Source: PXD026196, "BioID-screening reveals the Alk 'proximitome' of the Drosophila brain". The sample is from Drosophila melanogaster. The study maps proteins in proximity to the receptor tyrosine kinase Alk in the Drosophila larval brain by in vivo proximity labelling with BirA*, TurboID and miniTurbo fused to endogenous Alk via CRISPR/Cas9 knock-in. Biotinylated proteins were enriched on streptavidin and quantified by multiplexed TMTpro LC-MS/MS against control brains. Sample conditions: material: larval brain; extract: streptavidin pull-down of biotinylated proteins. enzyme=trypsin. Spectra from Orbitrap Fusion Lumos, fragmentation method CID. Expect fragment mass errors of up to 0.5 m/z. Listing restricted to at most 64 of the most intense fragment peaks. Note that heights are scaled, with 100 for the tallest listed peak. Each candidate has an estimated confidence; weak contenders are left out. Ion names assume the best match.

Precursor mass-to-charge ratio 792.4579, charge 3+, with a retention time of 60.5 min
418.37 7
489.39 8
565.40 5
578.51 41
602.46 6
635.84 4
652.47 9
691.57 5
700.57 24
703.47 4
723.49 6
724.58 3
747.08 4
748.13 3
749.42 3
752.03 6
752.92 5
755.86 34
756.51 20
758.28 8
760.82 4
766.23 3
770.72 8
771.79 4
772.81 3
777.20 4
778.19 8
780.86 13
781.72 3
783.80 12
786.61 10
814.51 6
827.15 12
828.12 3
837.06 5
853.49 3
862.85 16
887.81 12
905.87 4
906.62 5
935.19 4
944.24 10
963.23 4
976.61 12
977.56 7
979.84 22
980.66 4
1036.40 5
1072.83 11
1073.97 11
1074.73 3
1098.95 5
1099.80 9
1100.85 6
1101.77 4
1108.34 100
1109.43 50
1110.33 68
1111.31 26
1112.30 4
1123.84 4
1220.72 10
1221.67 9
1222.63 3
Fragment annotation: {"565.40": "y3", "652.47": "y4", "723.49": "y5", "578.51": "y6++", "700.57": "y8++", "758.28": "y9++", "837.06": "y11++", "887.81": "y12++", "944.24": "y13++", "979.84": "y14++", "418.37": "b1", "489.39": "b2", "602.46": "b3", "703.47": "b4", "976.61": "b7", "1220.72": "b9", "827.15": "b10++", "862.85": "b11++", "963.23": "b14++", "724.58": "y5 isotope", "977.56": "b7 isotope", "1221.67": "b9 isotope"}
Interpretation: (tmtpro)-LALTTGDEDK(tmtpro)ASGGK(tmtpro)
Match confidence: very high
Modified residues: a TMTpro tag on the N-terminus, a TMTpro tag on K10 and a TMTpro tag on K15
Molecular formula: C84[13C]21H178N20[15N]6O34
Calculated mass: 2374.3525 Da
Intensity explained: 33%
Protein: RNA helicase (Rs1, Q7JQN4)
Organism: Drosophila melanogaster
Observed mass: 2374.352 Da